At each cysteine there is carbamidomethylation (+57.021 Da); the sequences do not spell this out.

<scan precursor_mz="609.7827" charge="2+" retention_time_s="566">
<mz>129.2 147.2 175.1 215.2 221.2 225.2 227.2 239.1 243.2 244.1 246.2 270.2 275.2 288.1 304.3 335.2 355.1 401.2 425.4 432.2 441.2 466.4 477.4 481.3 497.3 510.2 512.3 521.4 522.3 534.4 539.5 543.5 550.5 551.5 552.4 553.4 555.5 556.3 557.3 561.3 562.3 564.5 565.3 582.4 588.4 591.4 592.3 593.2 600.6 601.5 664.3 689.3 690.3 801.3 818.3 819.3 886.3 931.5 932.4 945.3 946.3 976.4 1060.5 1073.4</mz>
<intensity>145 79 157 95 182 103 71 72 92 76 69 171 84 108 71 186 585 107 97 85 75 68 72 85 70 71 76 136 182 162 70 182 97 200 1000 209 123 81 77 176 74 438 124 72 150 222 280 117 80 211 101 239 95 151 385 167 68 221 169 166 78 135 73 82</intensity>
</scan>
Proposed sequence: ASELEQEQER
Chance of being right: 0.99
Modified residues: none; Calculated mass: 1217.5524 Da; Intensity explained: 27%; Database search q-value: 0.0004; Precursor neutral mass: 1217.551 Da; Order not fixed by the main ion series: A1-S2
Annotated peaks: y6 = 818.3 | y5 = 689.3 | y7 = 931.5 | y4 = 561.3 | b3-H2O = 270.2 | y7 isotope = 932.4 | y6 isotope = 819.3 | y1 = 175.1 | y6-NH3 = 801.3 | b3 = 288.1 | b4 = 401.2 | y5 isotope = 690.3 | y3 = 432.2 | b5-H2O = 512.3 | y4 isotope = 562.3 | y8 = 1060.5 | y2 = 304.3 | y7++ = 466.4

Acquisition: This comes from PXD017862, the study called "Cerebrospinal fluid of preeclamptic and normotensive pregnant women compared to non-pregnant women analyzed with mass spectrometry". The biological source of the sample is Homo sapiens. CSF (1 mL) taken before anesthetic administration, centrifuged within one hour, stored at -80 °C; label-free LC-MS/MS on an Orbitrap Fusion Lumos. Sample details: material: cerebrospinal fluid; clinical group: preeclampsia. Digest: trypsin. Data acquired on Orbitrap Fusion Lumos. Fragment tolerance: 0.5 m/z.